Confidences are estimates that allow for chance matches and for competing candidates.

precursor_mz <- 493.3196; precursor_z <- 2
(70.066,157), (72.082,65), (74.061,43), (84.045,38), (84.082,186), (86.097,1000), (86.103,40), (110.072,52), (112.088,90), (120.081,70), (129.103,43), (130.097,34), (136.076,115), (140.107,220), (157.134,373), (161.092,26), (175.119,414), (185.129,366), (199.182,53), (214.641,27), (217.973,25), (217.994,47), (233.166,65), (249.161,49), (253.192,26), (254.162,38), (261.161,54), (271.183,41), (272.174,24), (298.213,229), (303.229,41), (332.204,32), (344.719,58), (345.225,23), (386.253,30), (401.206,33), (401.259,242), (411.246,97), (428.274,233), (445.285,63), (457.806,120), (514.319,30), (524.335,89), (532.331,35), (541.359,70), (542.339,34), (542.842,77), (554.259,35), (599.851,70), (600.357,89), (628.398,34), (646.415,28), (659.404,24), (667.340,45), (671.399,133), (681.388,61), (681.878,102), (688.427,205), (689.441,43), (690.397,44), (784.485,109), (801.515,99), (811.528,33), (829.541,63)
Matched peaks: 70.066 -> immonium P, 86.097 -> immonium L/I, 112.088 -> immonium R-NH3, 120.081 -> immonium F, 157.134 -> a2+, 175.119 -> y1+, 185.129 -> b2+, 233.166 -> int. LF-CO, 254.162 -> int. PR, 261.161 -> int. LF, 271.183 -> y4++, 298.213 -> b3+, 344.719 -> y5++, 401.259 -> y6++, 411.246 -> y3-NH3+, 428.274 -> y3+, 445.285 -> b4+, 457.806 -> y7++, 514.319 -> int. FIPR, 524.335 -> y4-NH3+, 541.359 -> y4+, 671.399 -> y5-NH3+, 688.427 -> y5+, 784.485 -> y6-NH3+, 801.515 -> y6+, 811.528 -> b7+
Top hit: ALLFIPRR
Certainty: 99%
Elemental formula: C47H80N14O9
Theoretical neutral mass: 984.6233 Da
Precursor mass error: +1.4 ppm
Explained intensity: 69%
Bonds covered: 6 of 7
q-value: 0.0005
Taxon: Homo sapiens
Residues the ladder does not order: P6-R7

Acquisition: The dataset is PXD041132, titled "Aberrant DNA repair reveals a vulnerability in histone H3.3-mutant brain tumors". Organism of origin: Homo sapiens. Conditions of this sample: strain: U2OS; material: cells (histone gel bands from total extract). Digestion enzyme: trypsin. How were the spectra acquired? On Q Exactive HF, using HCD.